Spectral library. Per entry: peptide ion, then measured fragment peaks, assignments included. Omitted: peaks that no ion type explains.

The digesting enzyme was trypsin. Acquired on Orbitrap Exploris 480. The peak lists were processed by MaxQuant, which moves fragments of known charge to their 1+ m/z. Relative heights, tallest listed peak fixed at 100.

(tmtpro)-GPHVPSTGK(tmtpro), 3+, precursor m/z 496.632
mz:110.071 ab:44 ion:imm(H)
mz:305.214 ab:17 ion:cleaved tag
mz:362.235 ab:42 ion:b1
mz:451.319 ab:14 ion:y1
mz:459.287 ab:11 ion:b2
mz:508.341 ab:17 ion:y2
mz:568.351 ab:62 ion:a3
mz:596.346 ab:100 ion:b3
mz:609.388 ab:16 ion:y3
mz:696.419 ab:23 ion:y4
mz:793.471 ab:27 ion:y5
Conf.: 0.99